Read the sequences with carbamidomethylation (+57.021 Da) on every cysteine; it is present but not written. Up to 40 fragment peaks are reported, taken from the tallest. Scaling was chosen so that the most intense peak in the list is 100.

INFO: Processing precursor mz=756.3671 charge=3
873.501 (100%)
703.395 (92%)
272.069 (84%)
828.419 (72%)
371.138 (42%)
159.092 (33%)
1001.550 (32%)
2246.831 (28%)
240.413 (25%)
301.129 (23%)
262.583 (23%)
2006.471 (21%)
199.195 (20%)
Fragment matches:
  703.395 y7+
  873.501 y9+
  1001.550 y10+
  301.129 b2+
  159.092 W immonium
Hits:
  NWEGFGSDPYLQGIAAAETIK [0.60]

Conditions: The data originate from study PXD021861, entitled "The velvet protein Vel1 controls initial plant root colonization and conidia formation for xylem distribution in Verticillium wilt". Species sampled: Verticillium dahliae JR2. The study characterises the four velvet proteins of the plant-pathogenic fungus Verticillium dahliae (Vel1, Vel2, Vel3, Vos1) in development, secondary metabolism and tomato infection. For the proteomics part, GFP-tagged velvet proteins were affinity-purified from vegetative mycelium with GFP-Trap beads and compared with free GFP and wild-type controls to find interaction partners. Sample conditions: strain: JR2; material: mycelium; medium: potato dextrose medium; time: 72 h growth; extract: GFP-Trap affinity pull-down. Digestion: trypsin. Note that the instrument was Q Exactive HF. The peak lists were processed by MaxQuant, which moves fragments of known charge to their 1+ m/z.